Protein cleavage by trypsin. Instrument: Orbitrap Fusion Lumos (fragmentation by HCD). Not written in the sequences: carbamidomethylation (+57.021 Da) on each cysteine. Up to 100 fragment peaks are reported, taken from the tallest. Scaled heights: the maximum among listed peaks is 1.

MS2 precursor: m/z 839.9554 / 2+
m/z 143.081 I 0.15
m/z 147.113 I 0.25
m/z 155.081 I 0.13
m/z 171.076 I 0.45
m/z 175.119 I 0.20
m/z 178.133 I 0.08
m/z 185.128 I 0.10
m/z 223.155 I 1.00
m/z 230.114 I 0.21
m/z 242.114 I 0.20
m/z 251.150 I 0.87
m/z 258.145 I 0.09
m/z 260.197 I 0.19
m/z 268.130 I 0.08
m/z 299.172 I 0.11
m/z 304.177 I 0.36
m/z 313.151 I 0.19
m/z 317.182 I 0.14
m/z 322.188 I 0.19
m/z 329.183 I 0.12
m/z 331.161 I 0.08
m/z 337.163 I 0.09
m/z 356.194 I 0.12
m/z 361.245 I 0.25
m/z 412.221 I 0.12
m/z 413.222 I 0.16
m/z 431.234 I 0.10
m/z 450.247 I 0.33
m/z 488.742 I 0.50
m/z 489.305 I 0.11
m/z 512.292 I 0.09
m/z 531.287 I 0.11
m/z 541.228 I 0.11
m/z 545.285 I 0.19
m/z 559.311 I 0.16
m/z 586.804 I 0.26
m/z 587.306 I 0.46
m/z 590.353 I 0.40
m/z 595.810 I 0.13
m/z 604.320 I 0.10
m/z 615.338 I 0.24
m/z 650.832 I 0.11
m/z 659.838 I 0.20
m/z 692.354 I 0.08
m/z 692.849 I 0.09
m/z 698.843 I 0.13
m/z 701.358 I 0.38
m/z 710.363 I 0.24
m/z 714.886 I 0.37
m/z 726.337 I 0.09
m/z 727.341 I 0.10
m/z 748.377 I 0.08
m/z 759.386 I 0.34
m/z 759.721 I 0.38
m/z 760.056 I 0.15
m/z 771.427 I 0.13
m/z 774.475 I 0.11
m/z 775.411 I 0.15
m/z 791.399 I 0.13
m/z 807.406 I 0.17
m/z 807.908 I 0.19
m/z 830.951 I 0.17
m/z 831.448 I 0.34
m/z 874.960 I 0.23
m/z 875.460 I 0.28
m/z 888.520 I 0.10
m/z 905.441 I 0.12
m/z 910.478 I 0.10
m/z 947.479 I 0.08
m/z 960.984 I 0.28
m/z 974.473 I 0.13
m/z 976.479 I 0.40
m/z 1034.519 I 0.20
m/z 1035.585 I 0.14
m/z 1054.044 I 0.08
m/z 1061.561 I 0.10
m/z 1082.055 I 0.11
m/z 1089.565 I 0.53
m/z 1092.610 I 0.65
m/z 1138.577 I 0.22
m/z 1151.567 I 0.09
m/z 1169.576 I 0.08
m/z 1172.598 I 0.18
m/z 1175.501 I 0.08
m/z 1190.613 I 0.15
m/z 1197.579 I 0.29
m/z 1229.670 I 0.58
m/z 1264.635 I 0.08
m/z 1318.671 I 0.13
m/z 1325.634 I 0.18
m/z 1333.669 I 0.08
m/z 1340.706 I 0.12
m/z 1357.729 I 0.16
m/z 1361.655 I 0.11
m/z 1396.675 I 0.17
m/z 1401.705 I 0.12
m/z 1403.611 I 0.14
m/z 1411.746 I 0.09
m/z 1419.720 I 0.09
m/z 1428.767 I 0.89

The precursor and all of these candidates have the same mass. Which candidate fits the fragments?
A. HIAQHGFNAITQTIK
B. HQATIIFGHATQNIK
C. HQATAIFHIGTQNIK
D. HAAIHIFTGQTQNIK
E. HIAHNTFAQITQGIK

Pick A, HIAQHGFNAITQTIK.

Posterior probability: 99%
Peak assignments: 147.113 y1, 223.155 a2, 230.114 internal-TQ, 251.150 b2, 260.197 y2, 299.172 internal-NAI, 304.177 b3-H2O, 313.151 internal-TQT-H2O, 322.188 b3, 331.161 internal-TQT, 337.163 internal-AQH, 361.245 y3, 450.247 b4, 488.742 b9 2+, 489.305 y4, 545.285 b10 2+, 559.311 a5, 586.804 b11-H2O 2+, 587.306 b5, 590.353 y5, 595.810 b11 2+, 615.338 y11 2+, 650.832 b12-H2O 2+, 659.838 b12 2+, 701.358 b13-H2O 2+, 710.363 b13 2+, 714.886 y13 2+, 771.427 y14 2+, 774.475 y7, 791.399 b7, 830.951 precursor-H2O 2+, 831.448 precursor-NH3 2+, 888.520 y8, 905.441 b8, 976.479 b9, 1035.585 y9, 1061.561 a10, 1089.565 b10, 1092.610 y10, 1172.598 b11-H2O, 1190.613 b11, 1229.670 y11, 1318.671 b12, 1340.706 y12-NH3, 1357.729 y12, 1401.705 b13-H2O, 1411.746 y13-NH3, 1419.720 b13, 1428.767 y13
Likely interfering peptide: IAVAQYSDDVKVESR [z=2] - 175.119 y1, 185.128 b2, 947.479 y8, 1034.519 y9, 1197.579 y10, 1325.634 y11, 1396.675 y12